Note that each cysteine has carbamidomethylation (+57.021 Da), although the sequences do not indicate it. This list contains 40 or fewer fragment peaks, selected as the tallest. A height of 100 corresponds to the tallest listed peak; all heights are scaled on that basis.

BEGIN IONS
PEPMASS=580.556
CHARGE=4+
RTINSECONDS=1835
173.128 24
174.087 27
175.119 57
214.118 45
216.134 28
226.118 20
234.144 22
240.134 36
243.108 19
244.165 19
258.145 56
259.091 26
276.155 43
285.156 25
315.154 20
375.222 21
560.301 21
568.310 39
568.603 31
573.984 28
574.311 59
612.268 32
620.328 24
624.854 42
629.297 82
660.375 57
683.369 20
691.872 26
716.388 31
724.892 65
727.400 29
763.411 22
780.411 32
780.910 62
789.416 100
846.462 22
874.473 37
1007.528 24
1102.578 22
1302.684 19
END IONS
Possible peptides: {"NSKNQGIEEALKNRNFTVEK": "high, 99%"}
Mods: none
Monoisotopic mass: 2318.1979 Da
Protein's organism: Homo sapiens
Annotated peaks:
y2	276.155
y3	375.222
y8	1007.528
y9^2+	568.310
y10^2+	624.854
y11^2+	660.375
y12^2+	724.892
y13^2+	789.416
y15^2+	874.473
b6	629.297
b6^2+	315.154
y2-H2O	258.145
y12-NH3^2+	716.388
y13-H2O^2+	780.411
y13-NH3^2+	780.910
b6-NH3	612.268
a2	174.087
int. SK	216.134
int. NQ	243.108
int. EE	259.091

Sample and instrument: Taxonomy: Homo sapiens. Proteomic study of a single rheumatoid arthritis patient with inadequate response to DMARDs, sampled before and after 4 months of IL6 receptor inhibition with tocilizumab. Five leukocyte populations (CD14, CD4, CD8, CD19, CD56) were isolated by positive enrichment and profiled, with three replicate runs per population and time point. Experimental condition: clinical group: rheumatoid arthritis; material: CD14+ monocytes; method: LC-MS/MS Q Exactive. Proteolysis: trypsin. Fragmentation technique: HCD.